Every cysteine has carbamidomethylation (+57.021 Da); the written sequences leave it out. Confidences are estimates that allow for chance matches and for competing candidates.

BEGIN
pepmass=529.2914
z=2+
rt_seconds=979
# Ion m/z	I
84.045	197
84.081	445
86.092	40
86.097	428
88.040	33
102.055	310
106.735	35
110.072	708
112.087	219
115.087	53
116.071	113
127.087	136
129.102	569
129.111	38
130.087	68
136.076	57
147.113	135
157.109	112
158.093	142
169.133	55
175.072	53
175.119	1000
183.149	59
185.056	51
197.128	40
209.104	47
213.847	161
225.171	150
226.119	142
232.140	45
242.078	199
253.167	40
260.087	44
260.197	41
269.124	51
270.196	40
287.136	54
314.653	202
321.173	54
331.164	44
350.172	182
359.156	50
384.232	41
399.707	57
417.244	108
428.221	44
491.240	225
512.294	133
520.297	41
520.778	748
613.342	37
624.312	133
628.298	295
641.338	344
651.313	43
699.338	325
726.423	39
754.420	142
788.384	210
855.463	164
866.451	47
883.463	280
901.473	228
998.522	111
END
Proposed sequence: RINQEIER, very high, 99%
Modified residues: none; Formula: C43H76N16O15; Error: +0.6 ppm; Matched intensity: 51%; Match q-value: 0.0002; From protein: Guanine nucleotide-binding protein subunit alpha (DPMN_029483, A0A9D4LWJ1); Residues: 14-21; Stretches of unproven order: none
Peaks accounted for:
175.119	y1
417.244	y3
788.384	y6
901.473	y7
270.196	b2
384.232	b3
512.294	b4
641.338	b5
321.173	b5 2+
754.420	b6
883.463	b7
157.109	y1-H2O
158.093	y1-NH3
287.136	y2-NH3
253.167	b2-NH3
624.312	b5-NH3
866.451	b7-NH3
129.111	a1
613.342	a5
726.423	a6
855.463	a7
520.778	precursor-NH3 2+
84.045	imm E-H2O
86.097	imm L/I
102.055	imm E
112.087	imm R-NH3
Likely interfering peptide: DSGVAHCVGR (2+), giving y2 232.140, b3 260.087, b4 359.156, y4 491.240, y5 628.298, y6 699.338

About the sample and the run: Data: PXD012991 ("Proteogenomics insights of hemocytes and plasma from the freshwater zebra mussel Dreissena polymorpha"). The analysed material came from Dreissena polymorpha. Digestion: trypsin. Recorded on Q Exactive.